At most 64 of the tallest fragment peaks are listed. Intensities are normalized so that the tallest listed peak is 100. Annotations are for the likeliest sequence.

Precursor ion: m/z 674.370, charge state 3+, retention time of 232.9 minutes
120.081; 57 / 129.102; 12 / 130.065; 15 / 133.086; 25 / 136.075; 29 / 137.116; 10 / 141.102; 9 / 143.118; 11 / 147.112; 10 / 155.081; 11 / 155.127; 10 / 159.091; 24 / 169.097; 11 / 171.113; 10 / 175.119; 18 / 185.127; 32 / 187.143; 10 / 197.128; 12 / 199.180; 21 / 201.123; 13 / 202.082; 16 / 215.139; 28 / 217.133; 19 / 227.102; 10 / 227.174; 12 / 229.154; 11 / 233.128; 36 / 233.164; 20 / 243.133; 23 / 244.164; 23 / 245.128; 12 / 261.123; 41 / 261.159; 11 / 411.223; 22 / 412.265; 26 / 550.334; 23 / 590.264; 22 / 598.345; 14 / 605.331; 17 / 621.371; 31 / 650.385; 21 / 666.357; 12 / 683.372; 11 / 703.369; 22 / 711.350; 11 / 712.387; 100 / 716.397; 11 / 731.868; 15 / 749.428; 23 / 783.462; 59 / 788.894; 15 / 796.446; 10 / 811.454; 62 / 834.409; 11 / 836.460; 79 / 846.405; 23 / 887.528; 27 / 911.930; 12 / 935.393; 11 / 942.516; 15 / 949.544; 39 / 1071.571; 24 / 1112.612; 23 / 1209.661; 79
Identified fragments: 175.119 [y1 +R], 550.334 [y4 +YVI], 621.371 [y5 +A], 749.428 [y6 +Q], 836.460 [y7 +S], 949.544 [y8 +I], 1112.612 [y9 +Y], 1209.661 [y10 +P], 605.331 [y10++], 412.265 [b4], 598.345 [b5 +W], 712.387 [b6 +N], 811.454 [b7 +V], 1071.571 [b9 +PY], 703.369 [y12-NH3++], 120.081 [b2-NH3++], 783.462 [a7], 197.128 [internal VP], 201.123 [internal IS], 233.128 [internal PY-CO], 261.123 [internal PY], 136.075 [imm Y], 159.091 [imm W]
Match: RVGVWNVPYISQAYVIR picked at isotope +1
Estimated confidence: 90%
Competing matches: nothing close
Modified residues: none
Formula: C95H146N26O23
Monoisotopic mass: 2019.1054 Da
Residues whose order the peaks leave open: R1-V4, Y14-I16

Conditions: Derived from Homo sapiens. Conditions of this sample: material: cells. Digestion: trypsin. Fragmentation = HCD.